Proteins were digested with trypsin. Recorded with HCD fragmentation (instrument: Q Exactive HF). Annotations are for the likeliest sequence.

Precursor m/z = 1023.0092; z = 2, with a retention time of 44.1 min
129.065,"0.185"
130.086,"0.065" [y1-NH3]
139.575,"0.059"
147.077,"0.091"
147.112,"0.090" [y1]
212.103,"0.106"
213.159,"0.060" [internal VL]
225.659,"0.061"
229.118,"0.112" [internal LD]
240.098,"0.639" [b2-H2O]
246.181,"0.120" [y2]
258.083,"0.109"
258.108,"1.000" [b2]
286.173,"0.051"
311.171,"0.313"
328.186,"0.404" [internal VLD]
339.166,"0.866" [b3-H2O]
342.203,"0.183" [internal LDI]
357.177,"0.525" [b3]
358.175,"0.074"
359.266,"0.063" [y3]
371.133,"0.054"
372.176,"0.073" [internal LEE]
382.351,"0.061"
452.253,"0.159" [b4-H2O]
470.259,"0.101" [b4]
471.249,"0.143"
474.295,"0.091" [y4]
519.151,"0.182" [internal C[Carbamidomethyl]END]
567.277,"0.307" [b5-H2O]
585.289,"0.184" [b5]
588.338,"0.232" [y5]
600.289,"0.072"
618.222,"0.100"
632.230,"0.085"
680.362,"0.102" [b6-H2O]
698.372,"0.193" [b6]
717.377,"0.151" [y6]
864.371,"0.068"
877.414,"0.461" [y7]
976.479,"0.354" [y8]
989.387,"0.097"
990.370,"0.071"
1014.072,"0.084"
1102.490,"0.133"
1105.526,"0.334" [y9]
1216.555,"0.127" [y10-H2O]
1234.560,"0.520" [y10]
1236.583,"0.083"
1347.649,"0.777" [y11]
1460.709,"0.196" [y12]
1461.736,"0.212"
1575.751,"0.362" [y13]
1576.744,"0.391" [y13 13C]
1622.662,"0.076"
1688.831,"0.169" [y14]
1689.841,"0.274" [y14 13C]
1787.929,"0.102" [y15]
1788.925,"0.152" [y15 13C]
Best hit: EQVLDILEEVC[Carbamidomethyl]ENDIVK, secure, 99%
Calculated monoisotopic mass: 2044.0034 Da; Matched intensity: 81%; Cleavages seen: 15 of 16; Order not fixed by the main ion series: E1-Q2